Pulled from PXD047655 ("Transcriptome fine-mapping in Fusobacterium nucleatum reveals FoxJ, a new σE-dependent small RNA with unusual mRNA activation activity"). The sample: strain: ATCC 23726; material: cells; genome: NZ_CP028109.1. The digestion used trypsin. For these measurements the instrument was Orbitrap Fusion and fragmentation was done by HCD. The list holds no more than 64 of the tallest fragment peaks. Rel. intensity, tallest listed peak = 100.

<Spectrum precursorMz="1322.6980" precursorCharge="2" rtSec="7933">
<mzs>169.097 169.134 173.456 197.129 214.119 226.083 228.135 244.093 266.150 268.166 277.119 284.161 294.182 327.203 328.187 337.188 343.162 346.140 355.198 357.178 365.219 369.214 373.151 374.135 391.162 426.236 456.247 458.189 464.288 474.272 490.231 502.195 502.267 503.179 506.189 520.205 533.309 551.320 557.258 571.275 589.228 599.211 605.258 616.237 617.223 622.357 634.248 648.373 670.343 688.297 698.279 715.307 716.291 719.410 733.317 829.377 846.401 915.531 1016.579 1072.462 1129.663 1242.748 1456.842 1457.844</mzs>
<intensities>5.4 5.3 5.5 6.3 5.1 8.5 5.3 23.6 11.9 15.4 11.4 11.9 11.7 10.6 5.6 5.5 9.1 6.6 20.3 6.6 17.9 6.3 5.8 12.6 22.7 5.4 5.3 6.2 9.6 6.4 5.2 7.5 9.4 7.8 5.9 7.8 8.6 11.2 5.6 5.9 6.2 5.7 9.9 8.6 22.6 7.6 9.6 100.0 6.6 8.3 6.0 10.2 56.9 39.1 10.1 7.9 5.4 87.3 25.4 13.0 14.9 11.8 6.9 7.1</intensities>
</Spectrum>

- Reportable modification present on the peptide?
  No modification to report.

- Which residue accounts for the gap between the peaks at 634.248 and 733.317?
  Difference 99.069, in line with valine (V) (residue mass 99.068).

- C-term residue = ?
  Lysine (K)

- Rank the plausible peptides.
    QDFENVLNEVDVILTPVAPSVAFK, almost certain, 99%

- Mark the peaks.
  169.10 (int(AP)), 169.13 (int(PV-CO)), 197.13 (int(PV)), 214.12 (int(NV)), 226.08 (b2-H2O), 228.14 (int(LN)), 244.09 (b2), 266.15 (int(PSV-H2O)), 268.17 (int(PVA)), 277.12 (int(FE)), 284.16 (int(PSV)), 294.18 (y2), 327.20 (int(NVL)), 328.19 (int(DVI)), 343.16 (int(ENV)), 355.20 (int(VAPS)), 357.18 (int(LNE)), 365.22 (y3), 369.21 (int(TPVA)), 373.15 (b3-H2O), 374.14 (b3-NH3), 391.16 (b3), 456.25 (int(ENVL)), 458.19 (int(NEVD)), 464.29 (y4), 490.23 (int(FENV)), 502.20 (b4-H2O), 502.27 (int(PSVAF)), 503.18 (b4-NH3), 506.19 (int(DFEN)), 520.21 (b4), 533.31 (y5-H2O), 551.32 (y5), 616.24 (b5-H2O), 617.22 (b5-NH3), 634.25 (b5), 648.37 (y6), 715.31 (b6-H2O), 716.29 (b6-NH3), 719.41 (y7), 733.32 (b6), 829.38 (b7-NH3), 846.40 (b7), 915.53 (y9), 1016.58 (y10), 1072.46 (b9-NH3), 1129.66 (y11), 1242.75 (y12), 1456.84 (y14), 1457.84 (y14 isotope)

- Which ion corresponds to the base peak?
  The peak at m/z 648.373 is the ion y6, which here means the last 6 residues (PSVAFK), charge 1+.

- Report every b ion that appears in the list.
  b2, b3, b4, b5, b6 and b7.

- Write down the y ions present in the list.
  y2, y3, y4, y5, y6, y7, y9, y10, y11, y12 and y14.